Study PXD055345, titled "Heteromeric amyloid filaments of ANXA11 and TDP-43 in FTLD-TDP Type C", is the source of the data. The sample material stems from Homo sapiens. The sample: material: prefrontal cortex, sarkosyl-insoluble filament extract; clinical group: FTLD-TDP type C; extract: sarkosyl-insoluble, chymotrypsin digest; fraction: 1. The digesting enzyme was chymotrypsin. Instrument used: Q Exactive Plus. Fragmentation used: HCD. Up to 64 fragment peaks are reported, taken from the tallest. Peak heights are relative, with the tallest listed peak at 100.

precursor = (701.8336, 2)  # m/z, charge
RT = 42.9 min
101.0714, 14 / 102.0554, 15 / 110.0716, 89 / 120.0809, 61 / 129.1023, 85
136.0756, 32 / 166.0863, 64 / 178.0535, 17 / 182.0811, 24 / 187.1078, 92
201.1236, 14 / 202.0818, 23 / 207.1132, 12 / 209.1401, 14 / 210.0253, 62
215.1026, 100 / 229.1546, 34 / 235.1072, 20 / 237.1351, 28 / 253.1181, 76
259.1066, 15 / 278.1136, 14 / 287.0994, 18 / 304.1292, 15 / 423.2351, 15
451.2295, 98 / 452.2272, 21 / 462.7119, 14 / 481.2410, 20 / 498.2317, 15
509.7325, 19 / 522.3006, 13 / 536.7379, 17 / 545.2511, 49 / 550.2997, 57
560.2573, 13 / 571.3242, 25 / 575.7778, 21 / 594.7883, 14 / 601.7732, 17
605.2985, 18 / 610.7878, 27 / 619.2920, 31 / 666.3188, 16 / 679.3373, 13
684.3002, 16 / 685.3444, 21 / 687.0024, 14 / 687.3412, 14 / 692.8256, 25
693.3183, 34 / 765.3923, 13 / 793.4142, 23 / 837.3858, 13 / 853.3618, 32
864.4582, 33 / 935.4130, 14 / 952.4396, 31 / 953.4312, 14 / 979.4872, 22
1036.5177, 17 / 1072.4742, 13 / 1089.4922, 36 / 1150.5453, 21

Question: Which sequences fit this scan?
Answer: DVVHVKDAN(deam)GNSF 98%

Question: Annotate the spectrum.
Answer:
110.0716,imm(H)
120.0809,imm(F)
166.0863,y(1)
187.1078,a(2)
202.0818,internal NS
209.1401,internal VH-CO
215.1026,b(2)
235.1072,y(2)-H2O
237.1351,internal VH
253.1181,y(2)
287.0994,internal N(deam)GN
423.2351,a(4)
451.2295,b(4)
481.2410,b(9)-H2O++
522.3006,a(5)
536.7379,y(10)-NH3++
545.2511,y(10)++
550.2997,b(5)
575.7778,b(11)++
594.7883,y(11)++
610.7878,b(12)-NH3++
619.2920,b(12)++
692.8256,p-H2O++
693.3183,p-NH3++
793.4142,b(7)
853.3618,y(8)
864.4582,b(8)
935.4130,y(9)-NH3
952.4396,y(9)
979.4872,b(9)
1036.5177,b(10)
1072.4742,y(10)-NH3
1089.4922,y(10)
1150.5453,b(11)

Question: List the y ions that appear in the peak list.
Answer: y1, y2, y8, y9, y10 and y11.

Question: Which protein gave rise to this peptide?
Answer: Small ribosomal subunit protein eS4, X isoform (RPS4X, P62701), residues 206 to 218 (not unique: other genes encoding it, 2).

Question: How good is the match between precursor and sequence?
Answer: Compared with the calculated m/z (701.8335), the error amounts to +0.1 ppm.

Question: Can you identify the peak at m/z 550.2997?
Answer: The ion observed at m/z 550.2997 is b(5). It represents the first 5 residues (DVVHV), charge 1+.